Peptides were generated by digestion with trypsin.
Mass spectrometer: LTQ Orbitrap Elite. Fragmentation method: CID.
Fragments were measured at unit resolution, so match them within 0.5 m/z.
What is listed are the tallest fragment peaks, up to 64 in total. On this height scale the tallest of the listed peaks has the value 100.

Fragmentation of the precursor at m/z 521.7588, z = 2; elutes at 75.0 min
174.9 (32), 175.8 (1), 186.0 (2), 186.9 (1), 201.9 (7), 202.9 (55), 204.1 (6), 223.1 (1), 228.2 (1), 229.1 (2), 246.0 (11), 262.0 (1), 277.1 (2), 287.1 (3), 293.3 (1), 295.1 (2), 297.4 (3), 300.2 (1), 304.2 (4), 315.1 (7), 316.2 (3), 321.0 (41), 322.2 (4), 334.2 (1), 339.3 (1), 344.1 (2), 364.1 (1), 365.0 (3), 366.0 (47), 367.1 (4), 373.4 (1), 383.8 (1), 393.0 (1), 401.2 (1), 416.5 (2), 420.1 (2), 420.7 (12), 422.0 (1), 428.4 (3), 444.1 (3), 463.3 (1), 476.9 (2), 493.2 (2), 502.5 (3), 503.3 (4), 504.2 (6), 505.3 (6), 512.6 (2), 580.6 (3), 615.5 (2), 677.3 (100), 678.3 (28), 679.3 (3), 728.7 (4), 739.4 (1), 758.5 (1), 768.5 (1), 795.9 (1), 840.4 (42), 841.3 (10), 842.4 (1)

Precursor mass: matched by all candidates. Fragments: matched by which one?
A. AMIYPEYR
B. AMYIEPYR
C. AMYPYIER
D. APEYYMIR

C: AMYPYIER.

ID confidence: almost certain, 99%
Matched peaks: 304.2 (y2), 677.3 (y5), 840.4 (y6), 420.7 (y6^2+), 202.9 (b2), 366.0 (b3), 287.1 (y2-17), 174.9 (y1 or a2), 367.1 (b3 iso1), 678.3 (y5 iso1), 841.3 (y6 iso1)